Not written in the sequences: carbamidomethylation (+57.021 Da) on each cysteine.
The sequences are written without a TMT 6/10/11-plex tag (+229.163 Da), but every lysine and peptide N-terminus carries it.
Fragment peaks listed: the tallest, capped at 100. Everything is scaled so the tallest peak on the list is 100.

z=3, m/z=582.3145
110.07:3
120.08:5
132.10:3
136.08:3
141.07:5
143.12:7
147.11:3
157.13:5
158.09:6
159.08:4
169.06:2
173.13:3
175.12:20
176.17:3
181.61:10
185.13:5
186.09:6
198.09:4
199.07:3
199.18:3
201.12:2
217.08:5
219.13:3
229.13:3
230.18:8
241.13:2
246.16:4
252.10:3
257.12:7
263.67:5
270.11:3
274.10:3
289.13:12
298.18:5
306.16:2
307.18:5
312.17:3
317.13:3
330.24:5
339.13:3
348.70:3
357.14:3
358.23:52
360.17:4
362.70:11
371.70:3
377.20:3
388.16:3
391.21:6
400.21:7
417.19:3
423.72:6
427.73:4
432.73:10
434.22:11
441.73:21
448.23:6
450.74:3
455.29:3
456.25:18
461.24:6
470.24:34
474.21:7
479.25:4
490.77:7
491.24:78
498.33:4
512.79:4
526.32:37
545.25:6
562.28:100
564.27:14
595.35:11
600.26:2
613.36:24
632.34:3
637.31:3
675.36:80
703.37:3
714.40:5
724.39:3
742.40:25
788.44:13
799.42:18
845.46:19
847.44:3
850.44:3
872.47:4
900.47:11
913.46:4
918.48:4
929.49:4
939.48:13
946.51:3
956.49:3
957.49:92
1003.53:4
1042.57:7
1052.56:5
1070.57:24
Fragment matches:
y6 562.28
b8 957.49
y7 675.36
y5 491.24
b1 358.23
b3 526.32
b5 742.40
b4 613.36
b9 1070.57
y1 175.12
y9 845.46
b6 799.42
b8-H2O 939.48
y8 788.44
y2-NH3 289.13
y4 434.22
b7 900.47
b4-H2O 595.35
a9 1042.57
internal-AGGA 257.12
y5-NH3 474.21
internal-AGG 186.09
y1-NH3 158.09
y6-NH3 545.25
a1 330.24
internal-IA-CO 157.13
internal-IA 185.13
b9-H2O 1052.56
internal-AS-H2O 141.07
internal-SE 217.08
a3 498.33
y10-NH3 929.49
a7 872.47
y3-NH3 360.17
y11 1003.53
internal-AS 159.08
b2 455.29
internal-SEG 274.10
y14-NH3^2 637.31
y3 377.20
internal-SE-H2O 199.07
b5-H2O 724.39
internal-GGAM 317.13
y4-NH3 417.19
y10 946.51
y2 306.16
Top candidate: QPASEGTGIIAGGAMR
ID confidence: secure, 99%
Mods: only the fixed ones
Backbone bonds with an ion: 15 of 15
Protein's organism: Escherichia coli
Measured neutral mass: 1743.922 Da
Stretches of unproven order: none

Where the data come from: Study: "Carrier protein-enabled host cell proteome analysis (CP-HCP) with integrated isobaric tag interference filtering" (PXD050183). The sample analysed here came from Escherichia coli. The sample: strain: DH5-alpha; material: cell lysate digest; medium: LB broth. Peptides were produced with trypsin as the protease. Recorded with HCD fragmentation (instrument: Orbitrap Fusion).